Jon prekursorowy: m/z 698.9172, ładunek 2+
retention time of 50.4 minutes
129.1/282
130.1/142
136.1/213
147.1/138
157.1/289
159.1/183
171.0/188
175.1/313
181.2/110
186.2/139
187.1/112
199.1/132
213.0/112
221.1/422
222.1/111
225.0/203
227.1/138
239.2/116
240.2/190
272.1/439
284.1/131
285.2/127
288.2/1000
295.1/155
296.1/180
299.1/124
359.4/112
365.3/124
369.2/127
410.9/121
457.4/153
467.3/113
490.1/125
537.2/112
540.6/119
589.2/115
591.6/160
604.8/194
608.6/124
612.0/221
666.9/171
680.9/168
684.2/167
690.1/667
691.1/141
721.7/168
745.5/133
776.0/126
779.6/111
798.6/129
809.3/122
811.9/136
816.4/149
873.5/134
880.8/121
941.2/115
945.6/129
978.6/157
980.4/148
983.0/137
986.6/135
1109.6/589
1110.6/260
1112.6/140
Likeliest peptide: RQPLLIVSSDLR
Estimated confidence: confident
Theoretical neutral mass: 1395.8198 Da
Error: +0.0 ppm
Protein's organism: Mycolicibacterium smegmatis
Neutral mass: 1395.820 Da
Order not fixed by the main ion series: R1-Q2, P3-S8, S9-D10
Marked peaks: 129.1 is a1, 157.1 is y1-18, 175.1 is y1, 288.2 is y2, 365.3 is b3-17, 467.3 is a4, 490.1 is y4, 690.1 is prec-18^2, 1109.6 is b10, 1110.6 is b10 iso1, 1112.6 is y10

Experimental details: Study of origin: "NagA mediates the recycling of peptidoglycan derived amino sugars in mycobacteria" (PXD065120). Biological source: Mycolicibacterium smegmatis. Cells grown in 7H9 to OD600 0.8, lysed by lysozyme, bead-beating and sonication; proteins run briefly on SDS-PAGE, in-gel trypsin digestion; nanoLC on Orbitrap Fusion, HCD, label-free. Proteins were proteolysed with trypsin. The data come from Orbitrap Fusion. Fragments were measured at unit resolution, so match them within 0.5 m/z.